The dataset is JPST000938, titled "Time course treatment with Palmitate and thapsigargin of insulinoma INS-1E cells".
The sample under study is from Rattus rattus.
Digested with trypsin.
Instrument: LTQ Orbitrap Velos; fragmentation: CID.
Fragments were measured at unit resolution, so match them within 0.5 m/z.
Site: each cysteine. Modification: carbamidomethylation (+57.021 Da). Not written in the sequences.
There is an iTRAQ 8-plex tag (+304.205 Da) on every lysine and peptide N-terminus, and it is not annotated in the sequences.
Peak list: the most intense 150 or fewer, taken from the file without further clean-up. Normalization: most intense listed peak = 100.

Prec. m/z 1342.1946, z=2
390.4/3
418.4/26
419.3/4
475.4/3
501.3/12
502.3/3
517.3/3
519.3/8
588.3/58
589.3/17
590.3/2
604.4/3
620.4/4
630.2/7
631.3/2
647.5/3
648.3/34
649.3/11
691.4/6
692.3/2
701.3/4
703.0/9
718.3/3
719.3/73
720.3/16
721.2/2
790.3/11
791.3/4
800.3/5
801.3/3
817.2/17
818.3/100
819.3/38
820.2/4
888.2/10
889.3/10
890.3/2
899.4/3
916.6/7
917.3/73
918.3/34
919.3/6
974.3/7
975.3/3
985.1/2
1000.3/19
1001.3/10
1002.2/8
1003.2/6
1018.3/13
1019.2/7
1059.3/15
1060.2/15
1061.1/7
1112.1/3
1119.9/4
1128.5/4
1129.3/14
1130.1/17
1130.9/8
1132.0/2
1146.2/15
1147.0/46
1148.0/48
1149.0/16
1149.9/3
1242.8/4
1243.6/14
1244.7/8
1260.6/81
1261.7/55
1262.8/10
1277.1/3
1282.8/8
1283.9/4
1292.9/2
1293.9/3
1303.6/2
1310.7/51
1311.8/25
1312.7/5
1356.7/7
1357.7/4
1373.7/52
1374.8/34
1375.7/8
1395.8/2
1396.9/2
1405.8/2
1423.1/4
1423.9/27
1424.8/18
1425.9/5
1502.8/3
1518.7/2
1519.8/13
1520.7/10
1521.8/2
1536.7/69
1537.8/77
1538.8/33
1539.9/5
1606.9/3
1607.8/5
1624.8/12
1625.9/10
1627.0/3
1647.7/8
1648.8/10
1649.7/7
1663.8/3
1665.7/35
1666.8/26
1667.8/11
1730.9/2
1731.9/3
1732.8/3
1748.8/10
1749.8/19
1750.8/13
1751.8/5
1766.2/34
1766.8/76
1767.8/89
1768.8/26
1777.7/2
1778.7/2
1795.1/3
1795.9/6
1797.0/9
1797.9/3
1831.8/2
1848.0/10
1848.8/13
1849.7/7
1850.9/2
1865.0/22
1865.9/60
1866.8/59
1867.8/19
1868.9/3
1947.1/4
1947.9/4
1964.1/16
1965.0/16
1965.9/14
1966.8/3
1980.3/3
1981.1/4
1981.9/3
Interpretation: LTEAVVTEYLNSGNANDAVSGVR, probability 99%
Modified residues: only the fixed ones
Chemical formula: C107[13C]7H187N32[15N]O41
Calculated mass: 2682.3767 Da
Precursor error: -0.8 ppm
Precursor neutral mass: 2682.375 Da
Interpreted peaks:
a1: 390.4
b1 or y4: 418.4
b2-H2O: 501.3
b2-H2O+i: 502.3
y5: 517.3
b2: 519.3
y6: 588.3
y6+i: 589.3
a3: 620.4
b3-H2O: 630.2
b3-H2O+i: 631.3
b3: 648.3
b3+i: 649.3
a4: 691.4
b4-H2O: 701.3
b4: 719.3
b4+i: 720.3
y8: 817.2
b5: 818.3
b5+i: 819.3
y9: 888.2
b6: 917.3
b6+i: 918.3
y11: 1059.3
y12-H2O: 1128.5
y13-NH3: 1243.6
y13-NH3+i: 1244.7
y13: 1260.6
y13+i: 1261.7
a9: 1282.8
b9: 1310.7
b9+i: 1311.8
y14: 1373.7
y14+i: 1374.8
a10: 1395.8
b10-H2O: 1405.8
b10: 1423.9
b10+i: 1424.8
y15-H2O: 1518.7
b11-H2O or y15-NH3: 1519.8
y15: 1536.7
b11: 1537.8
b11+i: 1538.8
b12-H2O: 1606.9
b12-NH3: 1607.8
b12: 1624.8
b12+i: 1625.9
y16-H2O: 1647.7
y16-NH3: 1648.8
y16-NH3+i: 1649.7
b13-H2O: 1663.8
y16: 1665.7
y16+i: 1666.8
y17-H2O: 1748.8
y17-NH3: 1749.8
y17-NH3+i: 1750.8
y17: 1766.8
y17+i: 1767.8
b14: 1795.9
y18-NH3 or b15-H2O: 1848.8
y18: 1865.9
y18+i: 1866.8
y19-H2O: 1947.1
b16-NH3: 1964.1
b16: 1981.1
b16+i: 1981.9